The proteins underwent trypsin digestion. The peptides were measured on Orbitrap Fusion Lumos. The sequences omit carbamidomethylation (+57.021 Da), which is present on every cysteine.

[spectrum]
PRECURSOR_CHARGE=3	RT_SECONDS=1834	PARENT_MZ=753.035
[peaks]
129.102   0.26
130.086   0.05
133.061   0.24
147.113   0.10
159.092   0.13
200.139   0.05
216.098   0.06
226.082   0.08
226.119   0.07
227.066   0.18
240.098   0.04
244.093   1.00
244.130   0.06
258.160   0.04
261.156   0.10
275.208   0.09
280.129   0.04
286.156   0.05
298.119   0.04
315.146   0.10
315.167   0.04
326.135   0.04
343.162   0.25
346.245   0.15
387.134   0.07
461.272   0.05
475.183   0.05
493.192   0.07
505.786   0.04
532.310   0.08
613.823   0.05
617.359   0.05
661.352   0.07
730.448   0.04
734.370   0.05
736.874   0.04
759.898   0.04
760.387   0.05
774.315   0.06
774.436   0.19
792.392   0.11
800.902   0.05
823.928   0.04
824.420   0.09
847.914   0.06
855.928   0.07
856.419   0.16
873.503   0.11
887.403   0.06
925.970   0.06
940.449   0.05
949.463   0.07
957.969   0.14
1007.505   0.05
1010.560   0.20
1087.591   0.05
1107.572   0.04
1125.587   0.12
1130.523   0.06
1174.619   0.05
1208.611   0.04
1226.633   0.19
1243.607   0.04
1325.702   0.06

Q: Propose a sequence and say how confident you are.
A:
1. DQVWQQM(ox)VTN(deam)HVLEADAKK | 98%

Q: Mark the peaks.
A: 129.102: y1-H2O; 130.086: y1-NH3; 147.113: y1; 159.092: W immonium; 200.139: int AK; 216.098: a2; 226.082: b2-H2O; 227.066: b2-NH3; 244.093: b2; 258.160: int VW-CO; 275.208: y2; 286.156: int VW; 315.146: int WQ; 315.167: a3; 326.135: b3-NH3; 343.162: b3; 346.245: y3; 461.272: y4; 505.786: y9++; 532.310: y5; 613.823: y11++; 661.352: y6; 736.874: y13++; 774.436: y7; 792.392: y14-NH3++; 800.902: y14++; 855.928: y15-H2O++; 856.419: y15-NH3++; 873.503: y8; 925.970: y16-CH4SO++; 949.463: y16-NH3++; 957.969: y16++; 1007.505: y17++; 1010.560: y9; 1107.572: y10-H2O; 1125.587: y10; 1226.633: y11; 1325.702: y12

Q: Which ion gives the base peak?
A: The ion at m/z 244.093 is b2, corresponding to the first 2 residues (DQ), charge 1+.

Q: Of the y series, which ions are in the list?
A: y1, y2, y3, y4, y5, y6, y7, y8, y9, y10, y11, y12, y13, y14, y16 and y17.

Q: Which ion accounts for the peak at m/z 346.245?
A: It is y3 at m/z 346.245: the last 3 residues (AKK), charge 1+.